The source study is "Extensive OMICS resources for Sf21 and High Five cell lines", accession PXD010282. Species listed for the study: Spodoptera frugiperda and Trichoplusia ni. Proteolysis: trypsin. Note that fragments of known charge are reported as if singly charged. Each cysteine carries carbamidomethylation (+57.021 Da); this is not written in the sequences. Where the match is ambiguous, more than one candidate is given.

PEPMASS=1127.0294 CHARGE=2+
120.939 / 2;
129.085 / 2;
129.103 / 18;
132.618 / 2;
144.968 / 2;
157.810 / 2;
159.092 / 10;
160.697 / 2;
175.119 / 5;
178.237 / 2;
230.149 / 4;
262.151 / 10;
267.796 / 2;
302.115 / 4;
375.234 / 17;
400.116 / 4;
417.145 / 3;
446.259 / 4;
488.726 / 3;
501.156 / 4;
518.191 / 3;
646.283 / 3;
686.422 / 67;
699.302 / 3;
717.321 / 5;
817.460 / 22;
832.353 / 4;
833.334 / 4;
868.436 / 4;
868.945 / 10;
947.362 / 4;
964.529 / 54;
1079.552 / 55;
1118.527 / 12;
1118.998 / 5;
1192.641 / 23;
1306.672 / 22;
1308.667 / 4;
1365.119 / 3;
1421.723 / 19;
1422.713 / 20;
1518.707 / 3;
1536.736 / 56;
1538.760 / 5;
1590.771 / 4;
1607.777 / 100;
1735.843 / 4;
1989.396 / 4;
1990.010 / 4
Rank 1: WDDTKADDNIDFMPTILSR
Match confidence: 0.99
Explained intensity: 83%
Bond coverage: 15 of 18
Measured neutral mass: 2252.044 Da
Residues whose order the peaks leave open: W1-D2, P14-I16
Assigned peaks: W immonium (159.092) | y1 (175.119) | int(TK) (230.149) | y2 (262.151) | b2 (302.115) | y3 (375.234) | b3 (417.145) | b4 (518.191) | b5 (646.283) | y6 (686.422) | b6-18 (699.302) | b6 (717.321) | y7 (817.460) | b7 (832.353) | y15(2+) (868.436) | b8 (947.362) | y8 (964.529) | y9 (1079.552) | precursor-17(2+) (1118.527) | y10 (1192.641) | y11 (1306.672) | y12 (1421.723) | y13-18 (1518.707) | y13 (1536.736) | y14-17 (1590.771) | y14 (1607.777) | y15 (1735.843)